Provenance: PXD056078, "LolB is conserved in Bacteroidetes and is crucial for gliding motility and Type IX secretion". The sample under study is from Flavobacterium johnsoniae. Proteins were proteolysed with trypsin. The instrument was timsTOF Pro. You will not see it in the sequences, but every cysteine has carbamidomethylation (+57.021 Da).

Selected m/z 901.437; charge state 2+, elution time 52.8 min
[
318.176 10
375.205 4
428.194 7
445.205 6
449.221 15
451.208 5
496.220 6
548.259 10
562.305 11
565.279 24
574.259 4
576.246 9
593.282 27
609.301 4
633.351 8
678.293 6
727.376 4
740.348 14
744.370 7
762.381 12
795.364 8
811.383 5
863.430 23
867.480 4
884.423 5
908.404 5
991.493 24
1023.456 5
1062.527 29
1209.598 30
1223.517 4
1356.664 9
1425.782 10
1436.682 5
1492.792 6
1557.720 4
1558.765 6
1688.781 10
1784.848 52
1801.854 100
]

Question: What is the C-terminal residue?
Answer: Lysine [K].

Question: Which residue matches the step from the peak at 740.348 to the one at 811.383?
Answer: The gap comes to 71.035. The residue that fits is alanine (A), residue mass 71.037.

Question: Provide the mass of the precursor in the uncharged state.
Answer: Result 1800.859 Da; calc: (m/z − 1.00728) × 2.

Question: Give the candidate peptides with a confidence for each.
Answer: LMSNFFAQTEALMNGK - 0.99

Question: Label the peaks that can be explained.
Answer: 318.176: y3; 428.194: b4-H2O; 449.221: y4; 496.220: internal SNFF; 562.305: y5; 565.279: a5; 576.246: b5-NH3; 593.282: b5; 633.351: y6; 740.348: b6; 744.370: y7-H2O; 762.381: y7; 811.383: b7; 863.430: y8; 991.493: y9; 1023.456: b9-NH3; 1062.527: y10; 1209.598: y11; 1356.664: y12; 1557.720: y14; 1688.781: y15

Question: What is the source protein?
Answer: Glucose-6-phosphate isomerase (pgi, A0A1M5S0I3), residues 420 to 435.

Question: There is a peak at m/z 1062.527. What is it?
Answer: The peak at m/z 1062.527 comes from y10, that is, the last 10 residues (AQTEALMNGK), charge 1+.

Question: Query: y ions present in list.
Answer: y3, y4, y5, y6, y7, y8, y9, y10, y11, y12, y14 and y15.

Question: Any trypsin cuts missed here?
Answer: No, none.